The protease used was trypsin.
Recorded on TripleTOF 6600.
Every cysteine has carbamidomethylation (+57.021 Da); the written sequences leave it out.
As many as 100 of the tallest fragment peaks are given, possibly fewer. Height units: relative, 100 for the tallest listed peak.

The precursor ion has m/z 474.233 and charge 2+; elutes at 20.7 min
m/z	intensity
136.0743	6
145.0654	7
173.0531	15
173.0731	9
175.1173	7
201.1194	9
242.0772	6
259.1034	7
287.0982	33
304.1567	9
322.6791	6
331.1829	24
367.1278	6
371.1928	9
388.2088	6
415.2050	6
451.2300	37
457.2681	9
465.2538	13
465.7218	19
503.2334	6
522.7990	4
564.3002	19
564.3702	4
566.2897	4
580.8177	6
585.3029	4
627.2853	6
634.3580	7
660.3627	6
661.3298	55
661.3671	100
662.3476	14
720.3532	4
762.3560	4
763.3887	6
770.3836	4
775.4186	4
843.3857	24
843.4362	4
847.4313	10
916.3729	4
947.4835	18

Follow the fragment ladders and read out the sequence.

The precursor sits at m/z 474.233 with charge 2+, so the neutral mass is 946.451 Da.

For the y series, read from the C-terminus and start from water plus a proton (19.018):
y1 175.1173: +156.0995 = R
y2 304.1567: +129.0394 = E
y3 451.2300: +147.0733 = F
y4 564.3002: +113.0702 = L/I
y5 661.3671: +97.0669 = P
y6 775.4186: +114.0515 = N
Final y -> MH+: 172.04 = perhaps D + G (order unknown)

b ions in order from the N-terminus, measured from a proton (1.007):
b2 173.0531: +172.0458 = perhaps D + G (order unknown)
b3 287.0982: +114.0451 = N

The steps fix <172.0458>NPLFER, where a mass stands for residues that they leave open. Read L as L or I.

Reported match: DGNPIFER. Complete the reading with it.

DG accounts for the 172.0458 gap (calc. 172.048).
Its calculated mass is 946.451 Da, and the precursor gives 946.451.

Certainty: secure, 99%
Peak identities:
145.0654 → a2
173.0531 → b2
175.1173 → y1
259.1034 → a3
287.0982 → b3
304.1567 → y2
322.6791 → y5-NH3++
331.1829 → y5++
367.1278 → b4-NH3
388.2088 → y6++
451.2300 → y3
465.7218 → precursor-NH3++
564.3002 → y4
627.2853 → b6-NH3
661.3671 → y5
775.4186 → y6